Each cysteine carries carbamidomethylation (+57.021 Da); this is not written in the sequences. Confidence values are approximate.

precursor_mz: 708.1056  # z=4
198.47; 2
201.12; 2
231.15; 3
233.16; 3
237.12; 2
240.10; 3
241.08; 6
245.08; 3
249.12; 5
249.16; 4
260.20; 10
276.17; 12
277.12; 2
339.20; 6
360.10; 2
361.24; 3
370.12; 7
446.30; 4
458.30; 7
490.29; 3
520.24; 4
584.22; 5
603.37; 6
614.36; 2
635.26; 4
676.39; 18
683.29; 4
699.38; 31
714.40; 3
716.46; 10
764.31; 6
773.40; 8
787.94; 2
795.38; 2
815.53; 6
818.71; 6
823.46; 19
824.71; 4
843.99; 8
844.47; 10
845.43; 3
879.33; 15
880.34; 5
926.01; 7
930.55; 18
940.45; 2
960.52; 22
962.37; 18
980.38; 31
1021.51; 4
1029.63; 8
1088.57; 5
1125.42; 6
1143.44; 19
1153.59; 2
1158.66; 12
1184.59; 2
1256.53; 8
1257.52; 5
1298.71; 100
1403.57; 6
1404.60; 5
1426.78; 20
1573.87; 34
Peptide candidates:
  KFEDDEDTYIFKPLQHFTESVLK | almost certain
Modifications: none
Error: +0.9 ppm
Matched intensity: 64%
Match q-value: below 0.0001
From protein: Tr-type G domain-containing protein (SMACR_05788, A0A8S8ZHF0)
Position in protein: 582-604
Taxon: Sordaria macrospora
Residues the ladder does not order: K1-F2, E3-D4, P13-L14, T18-E19, S20-V21, L22-K23
Peak labels: 245.08 = internal ED; 249.12 = internal FT; 260.20 = y2; 276.17 = b2; 277.12 = internal FE; 339.20 = internal PLQ; 360.10 = internal EDD; 446.30 = y4; 520.24 = b4; 635.26 = b5; 676.39 = y6; 764.31 = b6; 795.38 = b19^3; 823.46 = y7; 843.99 = y14^2; 879.33 = b7; 960.52 = y8; 962.37 = b8-H2O; 980.38 = b8; 1088.57 = y9; 1125.42 = b9-H2O; 1143.44 = b9; 1256.53 = b10; 1298.71 = y11; 1403.57 = b11; 1426.78 = y12; 1573.87 = y13
Looks chimeric with: QEEVDVILETLK/2 at m/z 708.38, with 361.24 = y3; 490.29 = y4; 603.37 = y5; 716.46 = y6; 930.55 = y8; 1158.66 = y10

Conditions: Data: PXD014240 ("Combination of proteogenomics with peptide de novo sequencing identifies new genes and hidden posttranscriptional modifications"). Source species: Sordaria macrospora. Sample conditions: strain: R19027 (wild type); genotype: wild type; genome: PRJNA391581; material: mycelium; time: 7 days; medium: BMM liquid medium; method: trypsin digestion, pH 8. Proteins were proteolysed with trypsin.